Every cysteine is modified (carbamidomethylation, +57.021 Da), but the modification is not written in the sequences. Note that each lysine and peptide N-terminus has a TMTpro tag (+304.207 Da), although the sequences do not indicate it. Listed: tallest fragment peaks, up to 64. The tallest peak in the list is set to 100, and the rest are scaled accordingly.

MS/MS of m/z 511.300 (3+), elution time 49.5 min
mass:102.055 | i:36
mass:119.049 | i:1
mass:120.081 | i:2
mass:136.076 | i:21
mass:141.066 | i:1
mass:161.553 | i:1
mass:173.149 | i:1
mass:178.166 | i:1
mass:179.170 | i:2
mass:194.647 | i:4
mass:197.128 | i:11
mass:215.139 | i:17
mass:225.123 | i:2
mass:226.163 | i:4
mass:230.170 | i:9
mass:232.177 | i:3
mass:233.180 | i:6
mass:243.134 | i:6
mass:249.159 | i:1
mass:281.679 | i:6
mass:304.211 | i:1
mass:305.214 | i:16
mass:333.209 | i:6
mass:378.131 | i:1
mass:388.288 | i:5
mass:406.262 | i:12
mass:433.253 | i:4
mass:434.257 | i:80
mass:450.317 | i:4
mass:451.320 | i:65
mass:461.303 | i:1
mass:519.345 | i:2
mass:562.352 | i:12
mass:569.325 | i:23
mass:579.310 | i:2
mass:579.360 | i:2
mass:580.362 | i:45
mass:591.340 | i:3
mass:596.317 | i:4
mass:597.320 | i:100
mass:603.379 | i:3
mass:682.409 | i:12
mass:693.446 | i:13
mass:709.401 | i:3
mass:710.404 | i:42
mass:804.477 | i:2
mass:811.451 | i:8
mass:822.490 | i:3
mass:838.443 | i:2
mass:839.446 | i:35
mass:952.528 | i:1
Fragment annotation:
451.32 → y1
226.16 → y1(2+)
580.36 → y2
693.45 → y3
822.49 → y4
434.26 → b1
597.32 → b2
710.40 → b3
839.45 → b4
952.53 → b5
562.35 → y2-H2O
281.68 → y2-H2O(2+)
804.48 → y4-H2O
579.31 → b2-H2O
406.26 → a1
569.33 → a2
682.41 → a3
811.45 → a4
215.14 → internal-LE-CO
225.12 → internal-LE-H2O
243.13 → internal-LE
102.06 → imm. E
136.08 → imm. Y
305.21 → whole tag
Potential peptides:
1) EYLELEK (confidence 0.98)
Modifications: only the fixed ones
Chemical formula: C58[13C]14H116N10[15N]4O21
Calculated mass: 1530.8791 Da
Share of listed intensity explained: 87%
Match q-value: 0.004
Protein match: Protein HEXIM1 (HEXIM1, O94992)
Residues: 290-296
Species: Homo sapiens
Observed mass: 1530.878 Da

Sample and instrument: The biological source of the sample is Homo sapiens. Time-resolved IMPRINTS-CETSA was used to profile changes in protein thermal stability and abundance in HEK293 cells treated with urolithin. Cells from three biological replicates treated with DMSO or urolithin for 30 min, 2 h, 6 h and 12 h were heated and multiplexed with TMT16 labels, and each multiplex was fractionated before LC-MS. Recorded for this sample: strain: HEK293; material: cells; fraction: 8. Enzymatic digestion was performed using trypsin. The instrument in this experiment was Q Exactive; ions were fragmented by HCD.